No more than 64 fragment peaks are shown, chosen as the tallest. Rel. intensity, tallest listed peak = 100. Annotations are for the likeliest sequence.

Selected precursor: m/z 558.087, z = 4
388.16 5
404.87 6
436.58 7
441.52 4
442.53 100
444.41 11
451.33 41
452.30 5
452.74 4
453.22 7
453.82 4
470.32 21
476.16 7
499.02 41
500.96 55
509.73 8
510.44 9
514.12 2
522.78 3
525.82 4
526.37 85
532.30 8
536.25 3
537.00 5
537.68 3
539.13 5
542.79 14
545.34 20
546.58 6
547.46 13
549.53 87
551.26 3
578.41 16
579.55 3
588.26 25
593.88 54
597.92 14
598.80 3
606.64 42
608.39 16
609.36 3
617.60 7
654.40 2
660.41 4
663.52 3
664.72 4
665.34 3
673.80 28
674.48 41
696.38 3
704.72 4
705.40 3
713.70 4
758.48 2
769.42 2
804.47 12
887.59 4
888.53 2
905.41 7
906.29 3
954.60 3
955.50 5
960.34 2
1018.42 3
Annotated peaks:
- 442.53: y6+++ or y2++
- 444.41: b6-H2O++
- 451.33: y1
- 452.30: y1 isotope
- 499.02: y3++
- 500.96: b7-H2O++
- 509.73: b7++
- 578.41: b3
- 579.55: b3 isotope
- 606.64: y5++
- 608.39: b9-H2O++
- 673.80: b10++
- 713.70: y7++
- 804.47: b5
- 905.41: b6
- 906.29: b6 isotope
Putative peptide: [TMTpro]-EGSPETLTNLK[TMTpro]K[TMTpro]
P(correct): 99%
Other candidates: nothing close
Modifications: a TMTpro tag on the N-terminus, a TMTpro tag on K11 and a TMTpro tag on K12
Formula: C80[13C]21H172N18[15N]6O30
Bond coverage: 7 of 11
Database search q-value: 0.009
Protein's organism: Mus musculus
Order taken from the database: E1-S3, P4-E5, T8-N9

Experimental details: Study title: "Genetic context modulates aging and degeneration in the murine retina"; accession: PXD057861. Origin (species): Mus musculus. The sample: material: retina; mixed conditions: nine mouse strains at 4, 12 and 18 months, both sexes, plus pooled carrier channel. Protein digestion was performed with trypsin. Instrument and fragmentation method: Orbitrap Eclipse, CID. Fragment masses are of low resolution, good to about 0.5 m/z.